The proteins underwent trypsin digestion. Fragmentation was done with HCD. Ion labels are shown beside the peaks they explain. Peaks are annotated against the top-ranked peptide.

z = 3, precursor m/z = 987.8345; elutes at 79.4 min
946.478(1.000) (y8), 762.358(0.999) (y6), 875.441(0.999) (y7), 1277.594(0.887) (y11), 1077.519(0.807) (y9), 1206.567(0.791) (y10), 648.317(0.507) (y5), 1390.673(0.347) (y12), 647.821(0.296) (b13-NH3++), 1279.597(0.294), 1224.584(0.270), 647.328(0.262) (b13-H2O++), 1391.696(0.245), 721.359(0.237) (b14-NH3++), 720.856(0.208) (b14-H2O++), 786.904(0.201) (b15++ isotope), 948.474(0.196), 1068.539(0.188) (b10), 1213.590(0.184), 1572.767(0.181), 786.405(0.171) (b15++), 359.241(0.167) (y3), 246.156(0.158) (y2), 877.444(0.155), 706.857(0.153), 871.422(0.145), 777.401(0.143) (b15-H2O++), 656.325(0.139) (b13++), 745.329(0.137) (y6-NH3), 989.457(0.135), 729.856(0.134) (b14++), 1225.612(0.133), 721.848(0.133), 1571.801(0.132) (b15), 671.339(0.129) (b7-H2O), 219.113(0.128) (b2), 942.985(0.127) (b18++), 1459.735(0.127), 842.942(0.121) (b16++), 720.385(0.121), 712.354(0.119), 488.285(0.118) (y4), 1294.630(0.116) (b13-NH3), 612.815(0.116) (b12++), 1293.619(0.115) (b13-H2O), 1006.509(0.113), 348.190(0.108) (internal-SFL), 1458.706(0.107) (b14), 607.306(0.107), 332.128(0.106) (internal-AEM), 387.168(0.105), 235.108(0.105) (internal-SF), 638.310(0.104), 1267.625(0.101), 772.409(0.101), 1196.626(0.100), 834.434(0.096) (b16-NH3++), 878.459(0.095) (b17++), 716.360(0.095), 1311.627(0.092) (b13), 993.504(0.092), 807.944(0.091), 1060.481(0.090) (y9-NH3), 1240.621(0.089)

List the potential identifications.
AFGTQIANHQGVSFLLAEMAINC(cam)ELAR
Conf.: very strong